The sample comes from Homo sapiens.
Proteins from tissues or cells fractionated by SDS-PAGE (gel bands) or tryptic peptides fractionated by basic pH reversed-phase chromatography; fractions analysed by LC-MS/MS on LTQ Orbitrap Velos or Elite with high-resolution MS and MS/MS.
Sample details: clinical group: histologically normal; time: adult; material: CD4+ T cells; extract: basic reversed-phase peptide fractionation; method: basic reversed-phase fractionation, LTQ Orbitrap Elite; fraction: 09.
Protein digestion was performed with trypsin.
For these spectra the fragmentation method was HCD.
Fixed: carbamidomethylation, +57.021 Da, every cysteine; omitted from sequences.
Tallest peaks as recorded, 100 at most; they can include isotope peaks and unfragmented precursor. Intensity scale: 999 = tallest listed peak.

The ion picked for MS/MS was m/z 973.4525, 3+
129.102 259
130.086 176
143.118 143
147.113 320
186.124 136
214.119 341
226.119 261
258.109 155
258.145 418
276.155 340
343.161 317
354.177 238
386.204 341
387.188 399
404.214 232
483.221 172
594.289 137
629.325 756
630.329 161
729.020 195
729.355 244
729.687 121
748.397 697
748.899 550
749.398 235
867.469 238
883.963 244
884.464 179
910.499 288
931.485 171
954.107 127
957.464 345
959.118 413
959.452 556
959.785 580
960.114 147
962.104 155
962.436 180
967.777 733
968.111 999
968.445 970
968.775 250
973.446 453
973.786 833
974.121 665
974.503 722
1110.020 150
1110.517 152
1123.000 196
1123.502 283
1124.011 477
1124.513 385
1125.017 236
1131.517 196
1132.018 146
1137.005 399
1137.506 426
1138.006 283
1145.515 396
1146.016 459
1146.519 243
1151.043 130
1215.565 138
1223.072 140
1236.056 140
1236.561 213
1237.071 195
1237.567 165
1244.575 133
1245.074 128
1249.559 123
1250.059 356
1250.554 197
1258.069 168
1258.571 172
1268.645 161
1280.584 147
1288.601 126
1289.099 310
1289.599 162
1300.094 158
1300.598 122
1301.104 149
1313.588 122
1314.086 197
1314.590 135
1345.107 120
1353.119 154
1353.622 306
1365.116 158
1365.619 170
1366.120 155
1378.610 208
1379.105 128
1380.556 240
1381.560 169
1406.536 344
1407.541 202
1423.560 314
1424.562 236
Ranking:
* [Carbamyl]-GIEFEDESSDRDARPALETQPQQEK (99%)
PTMs: carbamylation on the N-terminus | Elemental formula: C120H188N36O49 | Taxon: Homo sapiens | Neutral mass: 2917.336 Da | Residues whose order the peaks leave open: G1-I2, F4-D10, R11-D12, A13-R14, P15-Q20, P21-Q22
Peaks accounted for: 147.113 = y1+ | 276.155 = y2+ | 404.214 = y3+ | 629.325 = y5+ | 1268.645 = y11+ | 748.397 = y13++ | 883.963 = y15++ | 1288.601 = y22++ | 1353.119 = y23++ | 214.119 = b2+ | 343.161 = b3+ | 1423.560 = b12+ | 1145.515 = b20++ | 1258.069 = b22++ | 129.102 = y1-H2O+ | 130.086 = y1-NH3+ | 258.145 = y2-H2O+ | 386.204 = y3-H2O+ | 387.188 = y3-NH3+ | 1406.536 = b12-NH3+ | 1137.005 = b20-NH3++ | 1249.559 = b22-NH3++ | 1313.588 = b23-NH3++ | 186.124 = a2+ | 967.777 = parent-NH3+++ | 973.446 = parent+++ | 226.119 = int QP | 258.109 = int QE | 354.177 = int QPQ | 483.221 = int PQQE | 630.329 = y5+ 13C | 748.899 = y13++ 13C | 749.398 = y13++ 13C2 | 884.464 = y15++ 13C | 968.111 = parent-NH3+++ 13C | 968.445 = parent-NH3+++ 13C2 | 968.775 = parent-NH3+++ 13C3 | 973.786 = parent+++ 13C | 974.121 = parent+++ 13C2 | 1137.506 = b20-NH3++ 13C | 1138.006 = b20-NH3++ 13C2 | 1146.016 = b20++ 13C | 1146.519 = b20++ 13C2 | 1250.059 = b22-NH3++ 13C | 1250.554 = b22-NH3++ 13C2 | 1258.571 = b22++ 13C | 1289.099 = y22++ 13C | 1289.599 = y22++ 13C2 | 1314.086 = b23-NH3++ 13C | 1314.590 = b23-NH3++ 13C2 | 1353.622 = y23++ 13C | 1407.541 = b12-NH3+ 13C | 1424.562 = b12+ 13C